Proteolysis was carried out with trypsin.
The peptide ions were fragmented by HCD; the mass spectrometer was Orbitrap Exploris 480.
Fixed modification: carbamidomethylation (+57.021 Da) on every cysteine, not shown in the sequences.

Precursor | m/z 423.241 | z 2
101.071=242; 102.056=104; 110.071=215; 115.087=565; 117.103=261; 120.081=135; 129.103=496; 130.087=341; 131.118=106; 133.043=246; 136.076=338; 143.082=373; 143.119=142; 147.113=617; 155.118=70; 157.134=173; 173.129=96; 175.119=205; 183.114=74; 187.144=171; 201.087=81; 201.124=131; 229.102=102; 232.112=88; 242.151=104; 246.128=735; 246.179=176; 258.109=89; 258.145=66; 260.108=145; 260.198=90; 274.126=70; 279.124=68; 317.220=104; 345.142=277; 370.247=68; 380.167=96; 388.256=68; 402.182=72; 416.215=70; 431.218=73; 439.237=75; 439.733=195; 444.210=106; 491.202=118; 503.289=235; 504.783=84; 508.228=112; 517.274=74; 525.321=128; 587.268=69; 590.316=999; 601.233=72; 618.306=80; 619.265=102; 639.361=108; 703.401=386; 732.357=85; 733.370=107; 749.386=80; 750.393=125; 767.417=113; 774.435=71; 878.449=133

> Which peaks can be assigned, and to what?
147.113 (y1); 246.179 (y2); 317.220 (y3); 503.289 (y5); 590.316 (y6); 703.401 (y7); 774.435 (y8); 143.082 (b2); 129.103 (y1-H2O); 130.087 (y1-NH3); 115.087 (a2); 258.109 (GEA internal); 258.145 (ISG internal); 345.142 (SGEA internal); 102.056 (imm(E))

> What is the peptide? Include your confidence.
AAISGEAVK (secure)

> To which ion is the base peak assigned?
The ion y6 gives the peak at m/z 590.316; it corresponds to the last 6 residues (SGEAVK), charge 1+.